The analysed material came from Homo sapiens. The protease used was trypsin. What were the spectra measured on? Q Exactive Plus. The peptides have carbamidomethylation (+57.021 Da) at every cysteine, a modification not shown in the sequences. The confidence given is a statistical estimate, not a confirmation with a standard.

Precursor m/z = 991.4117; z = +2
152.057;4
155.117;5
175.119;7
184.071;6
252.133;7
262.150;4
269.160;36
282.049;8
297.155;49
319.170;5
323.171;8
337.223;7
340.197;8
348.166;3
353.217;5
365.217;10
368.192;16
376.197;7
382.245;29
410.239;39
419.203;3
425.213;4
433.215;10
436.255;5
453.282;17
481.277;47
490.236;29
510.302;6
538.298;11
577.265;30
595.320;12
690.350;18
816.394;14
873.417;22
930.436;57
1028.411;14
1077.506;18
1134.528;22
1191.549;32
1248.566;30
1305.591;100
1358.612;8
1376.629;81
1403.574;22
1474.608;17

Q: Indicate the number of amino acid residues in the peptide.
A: Number of residues: 23.

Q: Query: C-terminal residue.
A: Arginine (R)

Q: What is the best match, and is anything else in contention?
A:
#1 GGS[+79.9663]LLAGGGGFGGGS[+79.9663]LSGGGGSR (0.99)

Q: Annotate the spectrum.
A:
- y1, 175.12
- y2, 262.15
- y3, 319.17
- y4, 376.20
- y5, 433.22
- y6, 490.24
- y7, 577.27
- y8, 690.35
- y12, 1028.41
- y17, 1403.57
- y18, 1474.61
- b3, 282.05
- y10-H3PO4, 816.39
- y11-H3PO4, 873.42
- y12-H3PO4, 930.44
- y13-H3PO4, 1077.51
- y14-H3PO4, 1134.53
- y15-H3PO4, 1191.55
- y16-H3PO4, 1248.57
- y17-H3PO4, 1305.59
- y18-H3PO4, 1376.63
- b3-H3PO4, 184.07
- b4-H3PO4, 297.16
- b5-H3PO4, 410.24
- b6-H3PO4, 481.28
- b7-H3PO4, 538.30
- b8-H3PO4, 595.32

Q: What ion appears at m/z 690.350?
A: Peak at m/z 690.350, assigned y8: the last 8 residues (LSGGGGSR), charge 1+.